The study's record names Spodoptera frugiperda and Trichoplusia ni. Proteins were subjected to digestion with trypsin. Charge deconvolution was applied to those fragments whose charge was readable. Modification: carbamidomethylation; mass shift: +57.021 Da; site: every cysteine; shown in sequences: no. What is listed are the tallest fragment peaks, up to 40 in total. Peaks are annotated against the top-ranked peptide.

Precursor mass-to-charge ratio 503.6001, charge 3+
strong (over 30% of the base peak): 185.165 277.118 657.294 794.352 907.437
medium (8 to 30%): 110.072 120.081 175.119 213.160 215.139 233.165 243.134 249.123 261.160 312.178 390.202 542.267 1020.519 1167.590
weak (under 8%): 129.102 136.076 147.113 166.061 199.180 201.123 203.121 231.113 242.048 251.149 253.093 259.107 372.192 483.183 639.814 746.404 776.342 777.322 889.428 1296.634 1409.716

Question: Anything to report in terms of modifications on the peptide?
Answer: No modifications to list.

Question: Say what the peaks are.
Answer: 110.07 H immonium, 120.08 F immonium, 175.12 y1, 185.17 a2, 213.16 b2, 215.14 internal LE-CO, 233.17 internal FI-CO, 243.13 internal LE, 249.12 internal EF-CO, 251.15 internal IH, 253.09 internal HD, 259.11 internal EF-H2O, 261.16 internal FI, 277.12 internal EF, 312.18 y2, 372.19 internal LEF-H2O, 390.20 internal LEF, 483.18 internal HDTE, 542.27 y4, 639.81 y10-H2O^2+, 657.29 y5, 776.34 y6-H2O, 777.32 y6-NH3, 794.35 y6, 889.43 y7-H2O, 907.44 y7, 1020.52 y8, 1167.59 y9, 1296.63 y10, 1409.72 y11

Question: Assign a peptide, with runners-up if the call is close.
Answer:
1. VLEFIIHDTEHR [99%]